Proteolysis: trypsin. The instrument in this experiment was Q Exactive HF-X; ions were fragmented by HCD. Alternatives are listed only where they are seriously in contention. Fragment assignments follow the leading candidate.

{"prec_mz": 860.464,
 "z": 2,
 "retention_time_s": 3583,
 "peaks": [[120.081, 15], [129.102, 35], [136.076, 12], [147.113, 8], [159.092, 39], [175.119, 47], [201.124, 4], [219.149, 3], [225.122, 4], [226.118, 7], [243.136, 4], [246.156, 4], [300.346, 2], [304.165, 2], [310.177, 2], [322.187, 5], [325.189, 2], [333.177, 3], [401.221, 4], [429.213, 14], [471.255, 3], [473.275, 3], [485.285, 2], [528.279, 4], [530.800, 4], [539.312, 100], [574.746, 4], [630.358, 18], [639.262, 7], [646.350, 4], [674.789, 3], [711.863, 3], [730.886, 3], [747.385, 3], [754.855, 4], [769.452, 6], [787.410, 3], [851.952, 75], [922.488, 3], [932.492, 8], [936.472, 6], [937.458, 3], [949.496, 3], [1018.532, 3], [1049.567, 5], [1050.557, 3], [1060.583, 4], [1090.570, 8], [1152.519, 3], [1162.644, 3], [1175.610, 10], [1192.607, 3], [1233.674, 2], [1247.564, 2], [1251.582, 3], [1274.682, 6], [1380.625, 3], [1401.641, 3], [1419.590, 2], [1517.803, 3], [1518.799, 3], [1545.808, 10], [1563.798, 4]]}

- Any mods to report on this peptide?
  Yes. Modification(s): acetylation on the N-terminus.

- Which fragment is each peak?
  Imm-Y: 136.08
Imm-W: 159.09
y1: 175.12
SL internal: 201.12
b2-H2O: 225.12
b2: 243.14
y2: 246.16
a3: 401.22
b3: 429.21
b4: 528.28
y9-NH3++: 530.80
y9++: 539.31
y6: 630.36
y12-NH3++: 730.89
precursor-NH3++: 851.95
y8-NH3: 932.49
y9-NH3: 1060.58
b8: 1090.57
y10-NH3: 1175.61
y11-NH3: 1274.68
a13: 1517.80
a13 iso1: 1518.80
b13: 1545.81

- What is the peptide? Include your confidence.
  (+42.01)-SLWVDKYRPSSLAR
How sure: firm, 99%
Not ruled out: none found

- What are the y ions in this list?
  y1, y2, y6 and y9.

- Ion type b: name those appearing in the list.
  b2, b3, b4, b8 and b13.